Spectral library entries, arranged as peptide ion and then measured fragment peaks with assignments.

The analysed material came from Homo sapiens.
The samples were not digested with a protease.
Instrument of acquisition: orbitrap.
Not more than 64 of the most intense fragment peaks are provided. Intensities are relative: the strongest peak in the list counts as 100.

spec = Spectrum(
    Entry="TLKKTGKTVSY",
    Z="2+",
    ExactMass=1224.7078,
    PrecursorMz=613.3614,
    mz_array=[87.056,129.102,136.076,145.076,157.076,173.129,174.103,182.082,187.108,187.144,201.065,201.123,215.139,219.077,223.108,242.187,257.196,269.112,287.173,372.245,388.219,411.765,428.786,429.779,434.213,469.279,470.303,471.331,487.291,497.299,508.832,543.361,572.382,574.320,615.384,654.345,660.311,702.418,743.475,755.393,757.501,774.360,822.532,829.530,830.505,831.522,858.548,865.459,883.488,888.393,929.618,945.421,957.607,961.437,962.459,989.441,1011.590,1026.638,1044.648,1062.657,1124.668,1181.688,1207.716,1225.720],
    intensity_array=[3,90,4,2,8,5,2,11,4,53,21,3,13,9,3,3,6,26,2,3,2,2,2,2,8,4,4,4,6,2,2,3,4,2,6,8,6,5,12,21,6,5,4,8,10,2,3,6,37,7,10,3,32,8,4,9,54,4,19,6,7,2,9,100],
    assignment=["","","imm(Y)","","","int TV-CO","","y1","int VS","a2","","int TV","b2","","","int LK","int KK","y2","int KTG","","int TGKT","","","b8(2+)","","","b9-H2O(2+)","b4","","y9-H2O(2+)","","","b5","","","y6","","","","y7","b7","","","","","","b8","","y8","","a9","","b9","","","","y9","b10-H2O","b10","","y10","","","prec"]
)
Probability: 99%

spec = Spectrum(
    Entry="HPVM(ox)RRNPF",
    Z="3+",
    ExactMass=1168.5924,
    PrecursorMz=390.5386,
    mz_array=[84.045,84.081,86.097,93.045,110.072,120.081,129.103,136.075,138.066,165.114,169.133,182.082,187.023,197.128,204.049,221.138,235.119,263.139,288.182,289.057,320.183,339.712,345.194,358.186,362.823,413.724,443.242,445.723,463.757,470.762,508.259,575.314,689.384,706.410,744.386,755.393,781.426,821.474,854.460,871.493,951.516,968.542,1022.530,1032.540,1087.591,1105.598,1167.617,1169.600,1170.442],
    intensity_array=[1,3,3,1,56,2,4,4,1,2,3,2,1,1,8,1,2,4,1,3,2,1,1,1,2,1,2,2,1,1,2,3,2,4,1,4,2,11,1,4,7,100,2,25,4,17,1,12,2],
    assignment=["","","","","imm(H)","imm(F)","","","","","","","","","","","b2","y2","","","","","y5(2+)","","","","","b7-NH3(2+)","","","y8-NH3(2+)","","y5","","","","","","","y7-CH4SO","","y8-CH4SO","","y8","","","","prec",""]
)
Probability: 90%